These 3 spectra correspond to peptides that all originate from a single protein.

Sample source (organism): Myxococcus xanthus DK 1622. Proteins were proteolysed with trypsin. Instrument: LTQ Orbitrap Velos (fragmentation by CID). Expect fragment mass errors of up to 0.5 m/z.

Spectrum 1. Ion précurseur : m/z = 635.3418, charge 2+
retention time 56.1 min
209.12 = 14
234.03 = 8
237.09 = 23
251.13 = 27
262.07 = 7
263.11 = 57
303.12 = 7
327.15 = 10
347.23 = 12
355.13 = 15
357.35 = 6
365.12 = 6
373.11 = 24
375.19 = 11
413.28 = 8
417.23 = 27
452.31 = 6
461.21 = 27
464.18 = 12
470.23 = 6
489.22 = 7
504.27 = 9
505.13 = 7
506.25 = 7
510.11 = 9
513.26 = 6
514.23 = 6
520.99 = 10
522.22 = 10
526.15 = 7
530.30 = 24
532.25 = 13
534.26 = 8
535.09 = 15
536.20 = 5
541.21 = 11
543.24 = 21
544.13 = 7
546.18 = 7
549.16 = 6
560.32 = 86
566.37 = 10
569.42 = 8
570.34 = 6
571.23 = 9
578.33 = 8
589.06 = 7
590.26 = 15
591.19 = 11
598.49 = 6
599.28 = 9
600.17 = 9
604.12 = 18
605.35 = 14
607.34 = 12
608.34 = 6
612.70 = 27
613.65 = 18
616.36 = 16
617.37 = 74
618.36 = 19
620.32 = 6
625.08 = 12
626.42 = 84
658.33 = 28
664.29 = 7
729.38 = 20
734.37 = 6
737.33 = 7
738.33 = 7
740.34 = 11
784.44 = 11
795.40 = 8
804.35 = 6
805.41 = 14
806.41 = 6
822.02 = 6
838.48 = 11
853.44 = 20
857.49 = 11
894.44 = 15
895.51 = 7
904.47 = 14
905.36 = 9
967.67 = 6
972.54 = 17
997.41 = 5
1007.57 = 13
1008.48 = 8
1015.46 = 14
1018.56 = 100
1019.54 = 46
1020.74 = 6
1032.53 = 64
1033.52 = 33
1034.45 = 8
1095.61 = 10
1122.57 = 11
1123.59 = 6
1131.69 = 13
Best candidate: ALLDQAQLNQR
Confidence: 90%
Also possible: HVQVAEMVIDK selected as M+1 (5%)
Explained peaks under the best match:
  626.42 p-H2O++
  658.33 y5+
  417.23 y3+
  530.30 y4+
  543.24 y9++
  729.38 y6+
  853.44 b8+
  972.54 y8+
  740.34 b7+
  857.49 y7+
  541.21 b5+
  1095.61 b10+
  413.28 b4+
  303.12 y2+
  967.67 b9+

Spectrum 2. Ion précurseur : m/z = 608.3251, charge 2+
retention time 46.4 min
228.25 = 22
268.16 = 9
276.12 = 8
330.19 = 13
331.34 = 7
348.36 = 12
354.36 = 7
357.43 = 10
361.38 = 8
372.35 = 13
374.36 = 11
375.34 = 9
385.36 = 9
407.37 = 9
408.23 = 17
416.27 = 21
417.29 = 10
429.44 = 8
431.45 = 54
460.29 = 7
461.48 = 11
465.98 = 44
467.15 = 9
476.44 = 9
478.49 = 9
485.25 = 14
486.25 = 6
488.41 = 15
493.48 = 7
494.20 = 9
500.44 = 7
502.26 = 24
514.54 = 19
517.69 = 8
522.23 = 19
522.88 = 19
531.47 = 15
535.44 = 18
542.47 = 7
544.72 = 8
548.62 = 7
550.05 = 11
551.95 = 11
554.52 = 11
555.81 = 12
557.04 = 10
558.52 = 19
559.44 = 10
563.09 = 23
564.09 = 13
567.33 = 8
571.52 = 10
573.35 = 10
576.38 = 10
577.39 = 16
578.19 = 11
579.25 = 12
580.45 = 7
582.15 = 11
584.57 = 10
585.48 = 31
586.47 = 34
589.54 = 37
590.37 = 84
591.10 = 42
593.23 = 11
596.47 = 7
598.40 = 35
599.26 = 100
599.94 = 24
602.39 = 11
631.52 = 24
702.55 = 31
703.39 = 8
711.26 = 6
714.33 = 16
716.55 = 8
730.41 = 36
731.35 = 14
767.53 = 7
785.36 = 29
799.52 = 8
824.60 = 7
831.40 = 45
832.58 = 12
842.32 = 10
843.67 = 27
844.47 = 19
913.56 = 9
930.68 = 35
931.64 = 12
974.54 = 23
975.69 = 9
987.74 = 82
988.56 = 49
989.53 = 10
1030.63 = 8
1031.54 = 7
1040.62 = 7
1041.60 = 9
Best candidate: ATLVEAEAGAQR
Confidence: 90%
Explained peaks:
  599.26 p-H2O++
  431.45 y4+
  831.40 y8+
  465.98 y9++
  930.68 y9+
  585.48 b6+
  702.55 y7+
  631.52 y6+
  514.54 b5+
  832.58 y8+ M+1
  931.64 y9+ M+1
  374.36 y3+
  357.43 a4+
  385.36 b4+
  1041.60 b11+
  913.56 b10+
  703.39 y7+ M+1
  767.53 b8-H2O+
  824.60 b9-H2O+

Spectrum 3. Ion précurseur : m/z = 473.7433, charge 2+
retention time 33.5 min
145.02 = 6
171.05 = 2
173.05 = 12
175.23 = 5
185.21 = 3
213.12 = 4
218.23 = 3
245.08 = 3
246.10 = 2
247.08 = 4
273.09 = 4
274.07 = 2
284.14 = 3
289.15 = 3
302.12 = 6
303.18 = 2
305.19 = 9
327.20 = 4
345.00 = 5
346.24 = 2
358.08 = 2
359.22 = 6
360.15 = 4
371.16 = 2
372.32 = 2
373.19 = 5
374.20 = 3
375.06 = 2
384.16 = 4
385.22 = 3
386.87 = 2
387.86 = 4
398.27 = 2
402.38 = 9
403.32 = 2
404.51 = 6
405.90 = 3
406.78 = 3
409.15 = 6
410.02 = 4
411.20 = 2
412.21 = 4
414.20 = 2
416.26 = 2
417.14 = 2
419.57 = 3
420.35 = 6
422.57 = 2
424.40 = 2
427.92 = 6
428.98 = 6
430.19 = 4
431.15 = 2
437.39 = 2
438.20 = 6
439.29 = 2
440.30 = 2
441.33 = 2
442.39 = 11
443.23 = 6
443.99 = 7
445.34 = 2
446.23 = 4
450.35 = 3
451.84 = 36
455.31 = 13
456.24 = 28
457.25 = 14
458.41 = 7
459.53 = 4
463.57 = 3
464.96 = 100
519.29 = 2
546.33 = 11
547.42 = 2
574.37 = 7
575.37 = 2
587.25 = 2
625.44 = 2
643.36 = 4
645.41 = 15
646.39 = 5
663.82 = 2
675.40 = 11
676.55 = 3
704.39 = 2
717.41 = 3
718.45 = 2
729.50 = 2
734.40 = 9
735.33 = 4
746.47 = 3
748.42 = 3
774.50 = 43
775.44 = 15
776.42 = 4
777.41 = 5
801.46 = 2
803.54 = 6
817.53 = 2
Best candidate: TAEADVAAAK
Confidence: 99%
Explained peaks:
  464.96 p-H2O++
  774.50 y8+
  775.44 y8+ M+1
  645.41 y7+
  173.05 b2+
  442.39 y5-NH3+
  574.37 y6+
  302.12 b3+
  646.39 y7+ M+1
  373.19 b4+
  284.14 b3-H2O+
  218.23 y2+
  289.15 y3+
  575.37 y6+ M+1
  729.50 b8+

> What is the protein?
Efflux transporter, RND family, MFP subunit (MXAN_3904, Q1D5I9).

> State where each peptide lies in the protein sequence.
ATLVEAEAGAQR (122-133), TAEADVAAAK (159-168), ALLDQAQLNQR (169-179).

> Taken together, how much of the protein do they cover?
8% coverage, from 33 of 395 residues.